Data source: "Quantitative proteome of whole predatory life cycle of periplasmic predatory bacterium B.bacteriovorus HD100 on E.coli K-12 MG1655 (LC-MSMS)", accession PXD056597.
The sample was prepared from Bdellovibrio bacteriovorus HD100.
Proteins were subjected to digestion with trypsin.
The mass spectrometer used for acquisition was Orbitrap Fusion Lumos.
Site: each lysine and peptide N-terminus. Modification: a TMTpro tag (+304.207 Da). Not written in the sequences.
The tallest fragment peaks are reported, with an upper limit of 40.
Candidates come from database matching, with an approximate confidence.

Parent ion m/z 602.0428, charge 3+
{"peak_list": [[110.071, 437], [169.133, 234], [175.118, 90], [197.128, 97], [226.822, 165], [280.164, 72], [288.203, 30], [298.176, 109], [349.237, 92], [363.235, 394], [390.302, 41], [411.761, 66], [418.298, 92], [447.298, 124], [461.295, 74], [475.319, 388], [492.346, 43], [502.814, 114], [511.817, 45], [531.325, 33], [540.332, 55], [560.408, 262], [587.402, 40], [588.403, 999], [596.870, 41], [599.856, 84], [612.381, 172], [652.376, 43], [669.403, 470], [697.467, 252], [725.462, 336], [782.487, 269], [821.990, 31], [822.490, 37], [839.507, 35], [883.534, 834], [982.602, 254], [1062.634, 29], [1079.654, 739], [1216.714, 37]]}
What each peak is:
- 175.118: y1 +R
- 288.203: y2 +L
- 612.381: y5 +PQV
- 669.403: y6 +G
- 782.487: y7 +L
- 883.534: y8 +T
- 982.602: y9 +V
- 1079.654: y10 +P
- 540.332: y10^2+
- 1216.714: y11 +H
- 418.298: b1 +L
- 475.319: b2 +G
- 588.403: b3 +L
- 725.462: b4 +H
- 363.235: b4^2+
- 411.761: b5^2+ +P
- 461.295: b6^2+ +V
- 511.817: b7^2+ +T
- 596.870: b9^2+ +LG
- 652.376: y6-NH3
- 1062.634: y10-NH3
- 531.325: y10-H2O^2+
- 599.856: y11-H2O^2+
- 502.814: b7-H2O^2+
- 390.302: a1
- 560.408: a3
- 697.467: a4
- 169.133: internal-PV-CO
- 197.128: internal-PV
- 280.164: internal-PVT-H2O
- 298.176: internal-PVT
- 110.071: imm. H
Interpretation: LGLHPVTLGPQVLR, probability 99%
PTMs: only the fixed ones | Elemental formula: C77[13C]7H143N21[15N]2O20 | Taxon: Bdellovibrio bacteriovorus | Precursor neutral mass: 1803.107 Da | Residues the ladder does not order: P10-V12